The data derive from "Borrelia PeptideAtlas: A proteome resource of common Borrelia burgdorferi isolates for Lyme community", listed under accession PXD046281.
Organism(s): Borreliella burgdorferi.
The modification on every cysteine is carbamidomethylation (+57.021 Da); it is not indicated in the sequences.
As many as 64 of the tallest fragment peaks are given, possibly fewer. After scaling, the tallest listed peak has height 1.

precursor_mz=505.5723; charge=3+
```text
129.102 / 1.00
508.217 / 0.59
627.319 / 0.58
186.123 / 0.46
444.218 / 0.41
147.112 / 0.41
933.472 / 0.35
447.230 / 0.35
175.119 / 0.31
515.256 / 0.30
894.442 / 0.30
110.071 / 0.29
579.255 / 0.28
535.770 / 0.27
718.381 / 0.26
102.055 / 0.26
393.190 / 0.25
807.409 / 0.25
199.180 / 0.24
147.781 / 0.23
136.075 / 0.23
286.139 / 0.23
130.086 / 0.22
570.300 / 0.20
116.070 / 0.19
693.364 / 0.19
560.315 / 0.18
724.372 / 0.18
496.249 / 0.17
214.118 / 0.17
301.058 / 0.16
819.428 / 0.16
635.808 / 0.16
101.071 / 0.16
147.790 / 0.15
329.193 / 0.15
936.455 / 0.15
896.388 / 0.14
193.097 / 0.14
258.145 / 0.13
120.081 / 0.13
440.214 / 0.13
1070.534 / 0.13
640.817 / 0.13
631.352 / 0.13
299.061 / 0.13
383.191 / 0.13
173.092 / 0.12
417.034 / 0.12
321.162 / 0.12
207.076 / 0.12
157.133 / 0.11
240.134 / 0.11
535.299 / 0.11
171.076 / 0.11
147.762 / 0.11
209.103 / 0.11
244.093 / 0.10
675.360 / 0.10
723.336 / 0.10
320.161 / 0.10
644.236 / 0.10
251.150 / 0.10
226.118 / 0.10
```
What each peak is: 508.217 y4, 186.123 a2, 444.218 y4-CH4SO, 447.230 b4-NH3, 175.119 y1, 515.256 y5-CH4SO, 110.071 Imm-H, 579.255 y5, 102.055 Imm-E, 393.190 y3, 807.409 b8, 693.364 b7, 214.118 b2, 329.193 y3-CH4SO, 936.455 b9, 535.299 b5, 675.360 b7-H2O
Assignment: NVIHASANEADAM[Oxidation]R [99%]
Modifications: oxidation on M13; Monoisotopic mass: 1513.6943 Da; Error: +0.5 ppm; Intensity explained: 34%; Precursor neutral mass: 1513.695 Da; Residues the ladder does not order: N1-V2, I3-A5, S6-A7, A12-M13